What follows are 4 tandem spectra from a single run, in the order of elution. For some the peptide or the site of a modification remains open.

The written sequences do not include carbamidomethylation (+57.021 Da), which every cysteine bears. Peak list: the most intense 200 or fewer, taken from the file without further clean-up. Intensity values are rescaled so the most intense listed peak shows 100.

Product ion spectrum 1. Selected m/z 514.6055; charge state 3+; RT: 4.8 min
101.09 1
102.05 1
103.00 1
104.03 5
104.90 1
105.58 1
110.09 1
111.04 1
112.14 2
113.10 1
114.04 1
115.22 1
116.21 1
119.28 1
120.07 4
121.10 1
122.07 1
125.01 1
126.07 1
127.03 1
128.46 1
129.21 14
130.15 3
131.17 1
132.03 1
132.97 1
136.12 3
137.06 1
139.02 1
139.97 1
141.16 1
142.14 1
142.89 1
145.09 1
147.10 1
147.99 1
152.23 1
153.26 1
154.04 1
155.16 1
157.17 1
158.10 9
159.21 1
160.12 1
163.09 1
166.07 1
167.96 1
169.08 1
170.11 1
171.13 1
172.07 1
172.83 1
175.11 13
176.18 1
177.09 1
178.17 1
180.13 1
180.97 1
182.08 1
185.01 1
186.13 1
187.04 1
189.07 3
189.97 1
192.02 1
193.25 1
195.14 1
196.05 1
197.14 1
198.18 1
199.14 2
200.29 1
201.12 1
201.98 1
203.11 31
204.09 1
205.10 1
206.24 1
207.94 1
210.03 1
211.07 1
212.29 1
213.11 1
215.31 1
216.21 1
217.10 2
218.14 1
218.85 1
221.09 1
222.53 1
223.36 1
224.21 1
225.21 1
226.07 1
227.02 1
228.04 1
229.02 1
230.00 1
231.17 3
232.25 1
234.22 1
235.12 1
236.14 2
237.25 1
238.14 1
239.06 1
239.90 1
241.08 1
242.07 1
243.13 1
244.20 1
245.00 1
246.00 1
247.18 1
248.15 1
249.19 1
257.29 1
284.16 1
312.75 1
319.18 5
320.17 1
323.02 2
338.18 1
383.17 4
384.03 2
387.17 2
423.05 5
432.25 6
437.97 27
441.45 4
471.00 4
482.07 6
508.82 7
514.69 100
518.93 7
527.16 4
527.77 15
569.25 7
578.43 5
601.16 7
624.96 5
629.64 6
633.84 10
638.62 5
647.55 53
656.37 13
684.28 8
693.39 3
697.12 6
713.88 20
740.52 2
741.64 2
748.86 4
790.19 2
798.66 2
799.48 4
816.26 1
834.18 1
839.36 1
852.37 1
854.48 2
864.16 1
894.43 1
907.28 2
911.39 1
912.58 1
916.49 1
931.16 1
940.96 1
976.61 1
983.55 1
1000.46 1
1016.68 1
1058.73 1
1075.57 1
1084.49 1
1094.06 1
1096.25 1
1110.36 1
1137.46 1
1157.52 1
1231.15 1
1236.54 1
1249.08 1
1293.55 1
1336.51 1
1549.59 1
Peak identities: -
First choice: unassigned
Precursor neutral mass: 1540.795 Da

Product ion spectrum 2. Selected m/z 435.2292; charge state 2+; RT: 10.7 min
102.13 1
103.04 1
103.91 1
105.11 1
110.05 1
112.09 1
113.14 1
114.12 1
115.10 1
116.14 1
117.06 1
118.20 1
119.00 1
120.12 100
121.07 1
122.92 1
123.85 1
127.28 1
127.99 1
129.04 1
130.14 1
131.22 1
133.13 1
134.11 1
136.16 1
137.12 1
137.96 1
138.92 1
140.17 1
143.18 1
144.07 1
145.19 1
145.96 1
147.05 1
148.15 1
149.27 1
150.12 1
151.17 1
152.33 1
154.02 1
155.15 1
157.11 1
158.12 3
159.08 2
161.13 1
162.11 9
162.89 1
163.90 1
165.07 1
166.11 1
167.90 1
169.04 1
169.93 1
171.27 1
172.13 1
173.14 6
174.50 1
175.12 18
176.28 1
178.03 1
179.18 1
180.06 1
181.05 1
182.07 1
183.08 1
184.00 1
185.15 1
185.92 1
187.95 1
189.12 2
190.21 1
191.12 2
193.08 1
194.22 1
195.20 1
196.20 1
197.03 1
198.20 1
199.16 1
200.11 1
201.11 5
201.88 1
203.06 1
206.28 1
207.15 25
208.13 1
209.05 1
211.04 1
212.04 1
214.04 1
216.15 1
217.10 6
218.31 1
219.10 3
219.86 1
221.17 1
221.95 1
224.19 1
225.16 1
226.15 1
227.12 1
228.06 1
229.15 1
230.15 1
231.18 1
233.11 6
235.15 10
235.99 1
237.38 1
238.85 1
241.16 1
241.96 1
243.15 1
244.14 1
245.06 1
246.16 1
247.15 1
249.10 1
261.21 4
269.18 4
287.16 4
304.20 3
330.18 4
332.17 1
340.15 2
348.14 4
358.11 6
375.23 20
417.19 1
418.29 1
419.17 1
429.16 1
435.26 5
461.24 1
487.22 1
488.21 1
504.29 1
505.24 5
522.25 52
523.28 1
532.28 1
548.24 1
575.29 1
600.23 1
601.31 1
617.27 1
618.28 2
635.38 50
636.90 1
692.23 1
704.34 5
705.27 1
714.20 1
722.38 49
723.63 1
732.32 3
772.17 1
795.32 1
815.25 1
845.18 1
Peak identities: 175.12 -> y1 | 304.20 -> y2 | 375.23 -> y3 | 522.25 -> y4 | 635.38 -> y5 | 722.38 -> y6 | 235.15 -> b2 | 348.14 -> b3 | 158.12 -> y1-NH3 | 287.16 -> y2-NH3 | 358.11 -> y3-NH3 | 505.24 -> y4-NH3 | 704.34 -> y6-H2O | 217.10 -> b2-H2O | 330.18 -> b3-H2O | 207.15 -> a2 | 523.28 -> y4 13C | 705.27 -> y6-H2O 13C
First choice: FSLFAER (0.95)
Mass error: -0.5 ppm
Bonds covered: 6 of 6
Precursor neutral mass: 868.444 Da
Residues the ladder does not order: none

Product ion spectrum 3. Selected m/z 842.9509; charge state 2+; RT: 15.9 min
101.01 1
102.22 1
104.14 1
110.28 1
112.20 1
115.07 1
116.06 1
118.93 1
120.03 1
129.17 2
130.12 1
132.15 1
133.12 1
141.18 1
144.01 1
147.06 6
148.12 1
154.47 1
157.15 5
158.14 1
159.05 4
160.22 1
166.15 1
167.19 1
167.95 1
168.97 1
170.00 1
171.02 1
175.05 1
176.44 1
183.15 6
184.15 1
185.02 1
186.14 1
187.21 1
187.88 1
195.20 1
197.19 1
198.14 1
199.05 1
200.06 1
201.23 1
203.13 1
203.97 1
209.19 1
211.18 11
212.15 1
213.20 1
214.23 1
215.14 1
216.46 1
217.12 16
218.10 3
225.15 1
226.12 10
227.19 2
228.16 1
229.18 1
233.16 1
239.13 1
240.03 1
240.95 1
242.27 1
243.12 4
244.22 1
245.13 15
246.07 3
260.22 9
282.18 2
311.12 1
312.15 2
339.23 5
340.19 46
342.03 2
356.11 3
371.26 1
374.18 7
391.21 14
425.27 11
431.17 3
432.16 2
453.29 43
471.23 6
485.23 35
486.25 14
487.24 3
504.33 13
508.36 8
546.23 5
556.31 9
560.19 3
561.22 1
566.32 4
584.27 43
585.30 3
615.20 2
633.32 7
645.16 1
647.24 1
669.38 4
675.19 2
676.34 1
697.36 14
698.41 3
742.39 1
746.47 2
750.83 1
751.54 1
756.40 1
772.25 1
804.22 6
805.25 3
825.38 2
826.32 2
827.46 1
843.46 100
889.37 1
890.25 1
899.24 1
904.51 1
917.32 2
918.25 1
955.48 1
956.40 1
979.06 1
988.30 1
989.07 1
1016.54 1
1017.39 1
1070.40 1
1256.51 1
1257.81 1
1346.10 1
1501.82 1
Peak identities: -
First choice: no confident match
Precursor neutral mass: 1683.887 Da

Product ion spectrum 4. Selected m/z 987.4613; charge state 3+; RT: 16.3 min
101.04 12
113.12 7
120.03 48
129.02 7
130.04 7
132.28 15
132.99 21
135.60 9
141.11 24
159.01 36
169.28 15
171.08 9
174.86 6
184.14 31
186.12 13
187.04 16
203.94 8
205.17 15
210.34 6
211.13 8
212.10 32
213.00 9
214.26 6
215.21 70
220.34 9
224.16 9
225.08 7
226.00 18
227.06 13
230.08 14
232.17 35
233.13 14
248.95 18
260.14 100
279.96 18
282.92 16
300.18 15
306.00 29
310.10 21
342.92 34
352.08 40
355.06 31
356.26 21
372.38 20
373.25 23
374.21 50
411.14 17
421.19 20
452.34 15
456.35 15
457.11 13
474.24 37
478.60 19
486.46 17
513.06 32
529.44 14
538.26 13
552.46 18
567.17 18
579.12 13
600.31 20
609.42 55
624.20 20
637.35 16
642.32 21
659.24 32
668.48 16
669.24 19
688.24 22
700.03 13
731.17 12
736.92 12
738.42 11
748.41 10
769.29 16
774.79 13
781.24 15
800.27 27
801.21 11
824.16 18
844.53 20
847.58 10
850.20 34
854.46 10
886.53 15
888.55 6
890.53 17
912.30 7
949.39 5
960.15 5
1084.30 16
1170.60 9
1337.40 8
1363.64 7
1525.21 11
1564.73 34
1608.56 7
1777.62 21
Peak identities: -
First choice: no confident match
Precursor neutral mass: 2959.362 Da

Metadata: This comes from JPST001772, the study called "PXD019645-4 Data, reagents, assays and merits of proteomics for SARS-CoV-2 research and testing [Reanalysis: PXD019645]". Proteolysis was carried out with trypsin. Instrument used: Orbitrap Fusion Lumos. MS2 resolution: low (0.5 m/z tolerance).